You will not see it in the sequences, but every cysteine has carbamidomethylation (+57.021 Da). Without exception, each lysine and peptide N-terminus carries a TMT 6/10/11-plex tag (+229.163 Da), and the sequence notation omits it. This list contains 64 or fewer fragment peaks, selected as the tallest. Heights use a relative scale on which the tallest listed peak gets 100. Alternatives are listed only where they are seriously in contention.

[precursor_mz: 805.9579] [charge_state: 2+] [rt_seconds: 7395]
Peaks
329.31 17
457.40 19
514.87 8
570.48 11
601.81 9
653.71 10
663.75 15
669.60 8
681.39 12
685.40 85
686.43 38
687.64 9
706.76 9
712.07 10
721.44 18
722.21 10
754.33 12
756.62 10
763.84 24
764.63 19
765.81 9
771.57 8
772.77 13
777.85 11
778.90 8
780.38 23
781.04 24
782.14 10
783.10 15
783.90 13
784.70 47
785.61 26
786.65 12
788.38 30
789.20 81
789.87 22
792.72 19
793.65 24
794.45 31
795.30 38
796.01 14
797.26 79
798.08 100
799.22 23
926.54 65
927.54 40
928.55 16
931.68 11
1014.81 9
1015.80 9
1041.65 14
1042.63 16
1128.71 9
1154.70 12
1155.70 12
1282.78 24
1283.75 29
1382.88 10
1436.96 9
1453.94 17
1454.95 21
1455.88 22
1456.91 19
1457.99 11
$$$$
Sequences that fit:
- VQLDVFTLSGFR | 0.99
Mods: only the fixed ones
Chemical formula: C72[13C]4H120N17[15N]O20
Mass error: -1.1 ppm
Protein: Mitotic checkpoint serine/threonine-protein kinase BUB1 beta (BUB1B, O60566)
Organism: Homo sapiens
Observed mass: 1609.901 Da
Explained peaks: 685.40 -> b4, 797.26 -> prec-H2O^2, 926.54 -> y8, 784.70 -> b5, 927.54 -> y8 13C, 686.43 -> b4 13C, 785.61 -> b5 13C, 1282.78 -> y11, 457.40 -> b2, 329.31 -> b1, 1041.65 -> y9, 1154.70 -> y10, 931.68 -> b6, 570.48 -> b3, 756.62 -> a5, 1436.96 -> b11, 1128.71 -> b8-NH3

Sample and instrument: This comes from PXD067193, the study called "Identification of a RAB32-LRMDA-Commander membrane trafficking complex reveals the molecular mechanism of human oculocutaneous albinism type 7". Organism(s): Homo sapiens. GFP-trap pulldowns from stably transduced cells; on-bead reduction, alkylation, trypsin digestion; TMT 10plex/TMTpro16 labelling, pooling, high-pH RP fractionation; nano-LC Orbitrap Fusion SPS-MS3 data-dependent acquisition; Proteome Discoverer quantification. Experimental condition: material: GFP-trap pulldown from cultured cells; treatment: GFP-trap pull-down; method: TMT 10plex, high-pH fractionated, SPS-MS3, Proteome Discoverer result file. enzyme=trypsin. Fragmented by CID. Fragments were measured at unit resolution, so match them within 0.5 m/z.